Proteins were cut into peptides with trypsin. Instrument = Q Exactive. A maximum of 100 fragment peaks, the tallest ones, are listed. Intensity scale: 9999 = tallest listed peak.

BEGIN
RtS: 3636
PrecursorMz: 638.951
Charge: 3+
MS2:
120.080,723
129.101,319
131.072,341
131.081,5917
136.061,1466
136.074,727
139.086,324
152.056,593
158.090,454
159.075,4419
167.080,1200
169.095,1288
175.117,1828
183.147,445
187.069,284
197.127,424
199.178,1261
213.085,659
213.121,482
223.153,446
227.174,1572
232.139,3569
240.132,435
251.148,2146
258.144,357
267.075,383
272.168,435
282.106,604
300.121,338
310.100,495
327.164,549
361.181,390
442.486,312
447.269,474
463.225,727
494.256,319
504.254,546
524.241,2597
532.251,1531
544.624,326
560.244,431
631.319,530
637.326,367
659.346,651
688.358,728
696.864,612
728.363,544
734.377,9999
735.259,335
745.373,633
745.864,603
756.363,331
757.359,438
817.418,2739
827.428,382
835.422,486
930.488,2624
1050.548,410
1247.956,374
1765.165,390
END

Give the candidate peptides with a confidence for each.
#1 SAVS(+79.97)PDLHIT(+79.97)PIYEGR	firm, 99%

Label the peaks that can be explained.
a2 = 131.081; immonium Y = 136.074; y1-NH3 = 158.090; b2 = 159.075; y1 = 175.117; int. EG = 187.069; int. PD = 213.085; int. LH-CO = 223.153; y2 = 232.139; b3-H2O = 240.132; int. LH = 251.148; b3 = 258.144; b4-H3PO4 = 327.164; y3 = 361.181; int. PDLH = 463.225; y4 = 524.241; y5 = 637.326; y12-H3PO4²⁺ = 696.864; y6 = 734.377; y7-H3PO4 = 817.418

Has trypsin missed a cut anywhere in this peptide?
Zero.

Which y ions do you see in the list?
y1, y2, y3, y4, y5 and y6.

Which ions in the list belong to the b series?
b2 and b3.